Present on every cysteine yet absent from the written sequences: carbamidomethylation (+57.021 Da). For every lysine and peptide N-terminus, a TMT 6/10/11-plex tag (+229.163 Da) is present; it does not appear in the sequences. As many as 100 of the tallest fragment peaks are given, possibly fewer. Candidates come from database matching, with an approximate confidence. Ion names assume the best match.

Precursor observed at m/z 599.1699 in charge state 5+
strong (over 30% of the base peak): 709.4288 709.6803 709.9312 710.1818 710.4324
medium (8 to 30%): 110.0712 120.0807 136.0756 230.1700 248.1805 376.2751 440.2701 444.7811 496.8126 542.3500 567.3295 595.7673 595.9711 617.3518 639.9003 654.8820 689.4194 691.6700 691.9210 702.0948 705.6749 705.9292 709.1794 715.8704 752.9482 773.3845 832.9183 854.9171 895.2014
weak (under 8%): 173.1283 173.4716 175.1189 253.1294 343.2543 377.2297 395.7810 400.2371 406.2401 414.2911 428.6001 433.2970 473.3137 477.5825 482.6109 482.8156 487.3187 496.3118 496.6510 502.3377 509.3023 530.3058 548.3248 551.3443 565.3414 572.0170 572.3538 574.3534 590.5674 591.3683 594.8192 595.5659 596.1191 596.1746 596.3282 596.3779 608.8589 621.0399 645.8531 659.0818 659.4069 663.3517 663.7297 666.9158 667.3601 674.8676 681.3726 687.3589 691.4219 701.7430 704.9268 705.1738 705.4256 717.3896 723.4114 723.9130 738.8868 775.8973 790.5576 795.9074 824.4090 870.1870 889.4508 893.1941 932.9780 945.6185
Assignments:
376.28: y1 +K
790.56: y3 +GK
395.78: y3++
502.34: y5++ +NV
639.90: y7++ +FQ
752.95: y9++ +PE
659.08: y11+++ +LK
702.09: y12+++ +E
444.78: b4++
509.30: b5++ +E
496.65: b7+++ +LK
572.02: b9+++ +PE
621.04: b10+++ +F
663.73: b11+++ +Q
701.74: b12+++ +N
595.57: p-H2O^5
595.77: p-NH3^5
120.08: imm F
230.17: intact tag
572.35: b9+++ isotope
595.97: p-NH3^5 isotope
596.17: p-NH3^5 2nd isotope
596.38: p-NH3^5 3rd isotope
Sequences that fit: {"SKVDELKPEFQNVGKK": "90%"}
Modified residues: only the fixed ones
Chemical formula: C122[13C]20H236N27[15N]5O36
Monoisotopic mass: 2990.8143 Da
Precursor mass error: -0.4 ppm
Cleavages seen: 9 of 15
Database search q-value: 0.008
Species: Chaetomium thermophilum

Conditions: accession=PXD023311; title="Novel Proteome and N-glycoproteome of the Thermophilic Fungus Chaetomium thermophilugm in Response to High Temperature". Organism: Thermochaetoides thermophila. Sample conditions: strain: CGMCC 3.17990; material: mycelium; medium: CCM medium; time: 3 days growth; temperature: 30, 50 and 55 °C mixed in one TMT set; fraction: 15. enzyme=trypsin. Fragmentation by HCD; spectra measured on Q Exactive Plus.